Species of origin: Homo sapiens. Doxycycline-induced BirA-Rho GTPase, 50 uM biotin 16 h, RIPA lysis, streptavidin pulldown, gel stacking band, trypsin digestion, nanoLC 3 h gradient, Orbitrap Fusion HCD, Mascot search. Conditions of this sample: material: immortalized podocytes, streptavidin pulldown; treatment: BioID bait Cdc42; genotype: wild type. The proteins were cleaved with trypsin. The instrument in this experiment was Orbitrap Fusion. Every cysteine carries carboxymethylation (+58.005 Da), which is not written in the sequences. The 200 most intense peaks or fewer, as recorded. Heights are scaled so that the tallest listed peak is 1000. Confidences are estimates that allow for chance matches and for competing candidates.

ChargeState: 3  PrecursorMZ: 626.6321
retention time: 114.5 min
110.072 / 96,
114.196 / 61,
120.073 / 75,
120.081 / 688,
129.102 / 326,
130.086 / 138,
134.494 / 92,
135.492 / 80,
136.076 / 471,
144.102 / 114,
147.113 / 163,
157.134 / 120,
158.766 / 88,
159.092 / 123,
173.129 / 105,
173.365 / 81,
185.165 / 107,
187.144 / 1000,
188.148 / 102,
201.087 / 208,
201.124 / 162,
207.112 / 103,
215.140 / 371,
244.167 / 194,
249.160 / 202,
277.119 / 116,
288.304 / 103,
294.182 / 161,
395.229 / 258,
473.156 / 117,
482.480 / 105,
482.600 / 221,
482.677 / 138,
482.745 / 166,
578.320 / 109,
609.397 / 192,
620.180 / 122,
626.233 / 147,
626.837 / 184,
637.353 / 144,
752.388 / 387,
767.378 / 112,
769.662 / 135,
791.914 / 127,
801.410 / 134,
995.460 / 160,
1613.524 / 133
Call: TLFAYEGTNEDELTFK (0.90)
Chemical formula: C85H124N18O30; Calculated monoisotopic mass: 1876.8731 Da; Mass error: +0.7 ppm; Matched intensity: 48%; Bonds covered: 6 of 15; Precursor neutral mass: 1876.874 Da
Fragment matches:
120.081	F immonium
129.102	y1-H2O
130.086	y1-NH3
136.076	Y immonium
147.113	y1
187.144	a2
188.148	a2 M+1
215.140	b2
294.182	y2
395.229	y3
637.353	y5
752.388	y6